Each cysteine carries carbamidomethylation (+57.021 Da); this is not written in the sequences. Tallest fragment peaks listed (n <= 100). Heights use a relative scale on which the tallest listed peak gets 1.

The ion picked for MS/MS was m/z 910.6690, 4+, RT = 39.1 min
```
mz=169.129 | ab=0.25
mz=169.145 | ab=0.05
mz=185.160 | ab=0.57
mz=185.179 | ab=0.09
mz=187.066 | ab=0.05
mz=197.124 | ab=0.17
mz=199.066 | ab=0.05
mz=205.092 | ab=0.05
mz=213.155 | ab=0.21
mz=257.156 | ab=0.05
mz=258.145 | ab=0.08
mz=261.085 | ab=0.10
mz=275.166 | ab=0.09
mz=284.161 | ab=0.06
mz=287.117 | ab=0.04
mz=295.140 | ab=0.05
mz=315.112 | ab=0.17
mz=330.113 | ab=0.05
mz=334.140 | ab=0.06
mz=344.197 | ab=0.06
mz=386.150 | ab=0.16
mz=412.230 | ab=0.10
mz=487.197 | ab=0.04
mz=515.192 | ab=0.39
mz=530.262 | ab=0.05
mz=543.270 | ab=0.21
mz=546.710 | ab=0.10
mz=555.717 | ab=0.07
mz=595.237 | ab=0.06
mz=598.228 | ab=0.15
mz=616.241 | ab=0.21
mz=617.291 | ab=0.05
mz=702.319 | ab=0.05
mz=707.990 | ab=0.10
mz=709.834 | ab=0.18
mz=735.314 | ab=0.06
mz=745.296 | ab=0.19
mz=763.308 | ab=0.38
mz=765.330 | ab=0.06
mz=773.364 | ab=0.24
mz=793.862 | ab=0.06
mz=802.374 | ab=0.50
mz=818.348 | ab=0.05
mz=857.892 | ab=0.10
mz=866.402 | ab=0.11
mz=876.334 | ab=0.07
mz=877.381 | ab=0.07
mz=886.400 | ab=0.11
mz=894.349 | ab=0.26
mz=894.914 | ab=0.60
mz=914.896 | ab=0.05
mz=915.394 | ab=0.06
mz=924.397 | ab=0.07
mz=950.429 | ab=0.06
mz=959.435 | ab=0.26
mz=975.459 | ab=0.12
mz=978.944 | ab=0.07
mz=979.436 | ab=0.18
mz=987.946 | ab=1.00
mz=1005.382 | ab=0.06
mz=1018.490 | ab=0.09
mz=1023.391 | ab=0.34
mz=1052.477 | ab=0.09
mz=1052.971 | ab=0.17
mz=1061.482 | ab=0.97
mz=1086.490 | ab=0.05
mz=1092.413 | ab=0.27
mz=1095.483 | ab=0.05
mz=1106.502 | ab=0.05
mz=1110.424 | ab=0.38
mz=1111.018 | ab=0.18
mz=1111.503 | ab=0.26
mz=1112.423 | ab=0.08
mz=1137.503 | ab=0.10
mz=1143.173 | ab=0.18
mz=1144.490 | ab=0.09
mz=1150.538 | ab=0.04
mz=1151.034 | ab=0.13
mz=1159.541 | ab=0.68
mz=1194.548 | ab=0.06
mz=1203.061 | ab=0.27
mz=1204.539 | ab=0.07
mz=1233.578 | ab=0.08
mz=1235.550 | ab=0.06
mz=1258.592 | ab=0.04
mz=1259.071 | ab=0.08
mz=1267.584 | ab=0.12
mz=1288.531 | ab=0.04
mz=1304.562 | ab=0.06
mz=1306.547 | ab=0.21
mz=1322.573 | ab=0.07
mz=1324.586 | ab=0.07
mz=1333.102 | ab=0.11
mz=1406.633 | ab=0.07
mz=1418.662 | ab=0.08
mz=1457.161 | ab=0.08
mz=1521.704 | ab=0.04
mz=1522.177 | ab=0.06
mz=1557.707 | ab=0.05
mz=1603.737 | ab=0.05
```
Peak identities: 412.230: y3+ +HQK | 543.270: y4+ +M | 1018.490: y8+ | 1233.578: y10+ +SQ | 617.291: y10++ | 1418.662: y12+ +GQ | 709.834: y12++ | 1603.737: y14+ +GQ | 802.374: y14++ | 866.402: y15++ +Q | 894.914: y16++ +G | 959.435: y17++ +E | 987.946: y18++ +G | 1061.482: y19++ +F | 707.990: y19+++ | 1111.018: y20++ +V | 1159.541: y21++ +P | 773.364: y21+++ | 1203.061: y22++ +S | 1267.584: y23++ +E | 1333.102: y24++ +M | 1406.633: y25++ +F | 1457.161: y26++ +T | 1143.173: y31+++ | 975.459: b9+ | 1106.502: b10+ +M | 1235.550: b11+ +E | 1322.573: b12+ +S | 258.145: y2-NH3+ | 793.862: y14-NH3++ | 857.892: y15-NH3++ | 886.400: y16-NH3++ | 950.429: y17-H2O++ | 978.944: y18-H2O++ | 979.436: y18-NH3++ | 1052.477: y19-H2O++ | 1052.971: y19-NH3++ | 1150.538: y21-H2O++ | 1151.034: y21-NH3++ | 1194.548: y22-NH3++ | 1259.071: y23-NH3++ | 1324.586: y24-NH3++ | 1304.562: b12-H2O+ | 284.161: int(SPV) | 315.112: int(PGC) | 334.140: int(FGE) | 344.197: int(PVF) | 386.150: int(PGCA) | 515.192: int(PGCAE) | 530.262: int(PVFGE) | 616.241: int(PGCAET)
Match: VIPGCAETFMESPVFGEGQGQGQSQGFRDMHQK (prob. 99%)
Mods: only the fixed ones | Molecular formula: C155H235N45O51S3 | Theoretical neutral mass: 3638.6341 Da | Precursor error: +3.5 ppm | Bonds covered: 19 of 32 | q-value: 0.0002 | Source protein: 12S seed storage protein CRB (CRB, P15456) | Position in protein: 102-134 | Protein's organism: Arabidopsis thaliana | Residues whose order the peaks leave open: V1-I2, P3-E7, G20-Q21, G22-Q23, S24-Q25, G26-D29, H31-K33

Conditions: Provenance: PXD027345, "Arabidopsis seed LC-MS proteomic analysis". Organism: Arabidopsis thaliana. Sample conditions: strain: Columbia-0; material: germinating seeds; genotype: wild type; extract: total protein, chloroform/methanol precipitation, tryptic digest. The protease here was trypsin. Instrument = Q Exactive HF; fragmentation = HCD.